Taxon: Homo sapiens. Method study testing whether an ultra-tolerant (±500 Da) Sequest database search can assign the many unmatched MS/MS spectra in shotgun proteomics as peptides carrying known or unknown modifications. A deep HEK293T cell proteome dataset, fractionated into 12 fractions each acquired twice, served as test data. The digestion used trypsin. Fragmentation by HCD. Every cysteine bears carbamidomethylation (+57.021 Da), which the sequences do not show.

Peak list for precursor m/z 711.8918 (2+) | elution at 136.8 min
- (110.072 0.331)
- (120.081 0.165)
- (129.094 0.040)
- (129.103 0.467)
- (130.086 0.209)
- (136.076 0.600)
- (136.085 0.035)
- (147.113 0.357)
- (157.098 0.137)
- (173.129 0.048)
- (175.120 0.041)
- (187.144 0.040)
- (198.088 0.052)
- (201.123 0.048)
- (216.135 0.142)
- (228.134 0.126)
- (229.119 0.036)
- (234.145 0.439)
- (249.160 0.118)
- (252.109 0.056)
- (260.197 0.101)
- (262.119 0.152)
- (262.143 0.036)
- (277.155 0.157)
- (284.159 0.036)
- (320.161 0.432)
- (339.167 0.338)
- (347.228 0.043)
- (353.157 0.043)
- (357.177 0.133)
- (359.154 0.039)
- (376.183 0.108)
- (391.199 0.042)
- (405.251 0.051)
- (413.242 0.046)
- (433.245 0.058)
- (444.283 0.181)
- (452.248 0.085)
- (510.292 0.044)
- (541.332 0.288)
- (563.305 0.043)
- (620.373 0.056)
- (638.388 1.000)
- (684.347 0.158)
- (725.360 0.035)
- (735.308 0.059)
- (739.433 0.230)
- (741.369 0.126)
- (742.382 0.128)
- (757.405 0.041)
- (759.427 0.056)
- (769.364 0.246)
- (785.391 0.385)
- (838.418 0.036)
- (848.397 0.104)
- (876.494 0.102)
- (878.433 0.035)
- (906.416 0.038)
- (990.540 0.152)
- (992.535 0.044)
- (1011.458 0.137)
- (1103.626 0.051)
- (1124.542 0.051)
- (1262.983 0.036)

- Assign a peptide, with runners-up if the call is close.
  (carb)-LYINHTPPPLSK, confident, 99%

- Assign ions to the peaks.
  imm. H	110.072
a1	129.103
y1-NH3	130.086
imm. Y	136.076
y1	147.113
b1	157.098
int(LS-CO)	173.129
int(LS)	201.123
y2-H2O	216.135
int(IN)	228.134
y2	234.145
int(YI-CO)	249.160
int(NH)	252.109
int(YI)	277.155
b2	320.161
y3	347.228
int(NHT)	353.157
int(YIN)	391.199
a3	405.251
b3	433.245
y4	444.283
y5	541.332
y6-H2O	620.373
y6	638.388
b5	684.347
y7	739.433
a6	757.405
b6	785.391
y8	876.494
y9	990.540
y10	1103.626

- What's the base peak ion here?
  m/z 638.388: y6, the last 6 residues (PPPLSK), charge 1+.